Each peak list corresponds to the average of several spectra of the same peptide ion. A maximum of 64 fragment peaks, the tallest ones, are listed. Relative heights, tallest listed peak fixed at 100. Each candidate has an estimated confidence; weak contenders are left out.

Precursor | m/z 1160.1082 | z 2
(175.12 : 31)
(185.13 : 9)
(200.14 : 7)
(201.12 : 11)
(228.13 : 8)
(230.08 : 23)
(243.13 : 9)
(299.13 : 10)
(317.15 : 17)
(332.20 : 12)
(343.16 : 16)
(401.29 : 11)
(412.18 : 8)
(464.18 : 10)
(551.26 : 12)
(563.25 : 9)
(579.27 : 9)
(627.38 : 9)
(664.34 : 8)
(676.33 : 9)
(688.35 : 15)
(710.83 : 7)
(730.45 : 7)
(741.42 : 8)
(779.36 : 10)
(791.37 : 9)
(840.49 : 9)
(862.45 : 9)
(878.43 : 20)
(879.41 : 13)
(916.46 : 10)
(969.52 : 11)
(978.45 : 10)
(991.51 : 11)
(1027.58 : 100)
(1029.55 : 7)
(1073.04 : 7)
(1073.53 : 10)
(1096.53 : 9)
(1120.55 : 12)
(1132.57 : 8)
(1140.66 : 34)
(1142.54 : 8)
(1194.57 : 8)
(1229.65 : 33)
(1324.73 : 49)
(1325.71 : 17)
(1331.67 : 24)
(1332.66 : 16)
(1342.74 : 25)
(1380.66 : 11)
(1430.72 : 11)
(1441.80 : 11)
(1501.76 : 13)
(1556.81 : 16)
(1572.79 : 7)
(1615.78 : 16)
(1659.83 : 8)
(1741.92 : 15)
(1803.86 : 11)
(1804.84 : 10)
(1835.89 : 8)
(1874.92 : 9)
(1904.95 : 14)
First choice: LAFISQSAAVSNTILDWAQQR, probability 99%
PTMs: none | Molecular formula: C103H163N29O32 | Calculated mass: 2318.2019 Da | Explained intensity: 19% | Bonds covered: 12 of 20 | From protein: Peptidyl-lysine N-acetyltransferase PatZ (patZ, P76594) | Species: Escherichia coli | Order not shown by the fragments: L1-A2, S5-Q6, S11-T13, L15-D16, W17-Q20
Fragment ions:
175.12: y1
185.13: b2
332.20: b3
688.35: y5
916.46: y7
1029.55: y8
1331.67: y11
1332.66: y11 13C
1430.72: y12
1501.76: y13
1572.79: y14
1659.83: y15
1874.92: y17

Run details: Sample species: Escherichia coli. Fragmentation by HCD.